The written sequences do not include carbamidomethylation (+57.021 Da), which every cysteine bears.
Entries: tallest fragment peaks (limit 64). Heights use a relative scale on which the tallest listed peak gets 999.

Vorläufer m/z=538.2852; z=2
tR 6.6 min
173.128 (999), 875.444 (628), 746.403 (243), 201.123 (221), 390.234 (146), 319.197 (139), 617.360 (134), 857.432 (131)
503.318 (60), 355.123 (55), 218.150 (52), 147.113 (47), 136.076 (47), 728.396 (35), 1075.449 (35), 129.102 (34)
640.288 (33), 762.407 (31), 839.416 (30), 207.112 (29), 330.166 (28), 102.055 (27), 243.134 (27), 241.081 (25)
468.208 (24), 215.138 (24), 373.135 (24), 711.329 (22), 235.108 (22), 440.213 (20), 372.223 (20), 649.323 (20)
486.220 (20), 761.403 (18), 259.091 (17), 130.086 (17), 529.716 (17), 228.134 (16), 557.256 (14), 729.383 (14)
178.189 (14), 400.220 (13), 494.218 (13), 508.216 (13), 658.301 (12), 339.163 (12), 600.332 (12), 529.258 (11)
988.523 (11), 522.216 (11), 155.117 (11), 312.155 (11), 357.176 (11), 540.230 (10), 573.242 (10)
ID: SLEENLATAK (prob. 0.99)
PTMs: none
Chemical formula: C45H78N12O18
Intensity explained: 87%
Cleavages seen: 9 of 9
Peak identities:
173.128 (999) [a(2)], 875.444 (628) [y(8)], 746.403 (243) [y(7)], 201.123 (221) [b(2)], 390.234 (146) [y(4)], 319.197 (139) [y(3)], 617.360 (134) [y(6)], 857.432 (131) [y(8)-18]
503.318 (60) [y(5)], 355.123 (55) [internal EEN-18], 218.150 (52) [y(2)], 147.113 (47) [y(1)], 136.076 (47) [?], 728.396 (35) [y(7)-18], 1075.449 (35) [?], 129.102 (34) [y(1)-18]
640.288 (33) [?], 762.407 (31) [?], 839.416 (30) [?], 207.112 (29) [?], 330.166 (28) [b(3)], 102.055 (27) [imm(E)], 243.134 (27) [internal LE], 241.081 (25) [internal EE-18]
468.208 (24) [?], 215.138 (24) [internal LE-28], 373.135 (24) [internal EEN], 711.329 (22) [?], 235.108 (22) [?], 440.213 (20) [?], 372.223 (20) [y(4)-18], 649.323 (20) [?]
486.220 (20) [internal LEEN], 761.403 (18) [?], 259.091 (17) [internal EE], 130.086 (17) [y(1)-17], 529.716 (17) [?], 228.134 (16) [internal NL], 557.256 (14) [?], 729.383 (14) [y(7)-17]
178.189 (14) [?], 400.220 (13) [internal NLAT], 494.218 (13) [?], 508.216 (13) [?], 658.301 (12) [?], 339.163 (12) [internal ENL-18], 600.332 (12) [y(6)-17], 529.258 (11) [?]
988.523 (11) [y(9)], 522.216 (11) [?], 155.117 (11) [?], 312.155 (11) [b(3)-18], 357.176 (11) [internal ENL], 540.230 (10) [?], 573.242 (10) [?]

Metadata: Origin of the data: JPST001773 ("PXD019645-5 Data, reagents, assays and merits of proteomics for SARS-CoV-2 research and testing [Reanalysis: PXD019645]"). The digestion used trypsin. Mass spectrometer used: Orbitrap Fusion Lumos.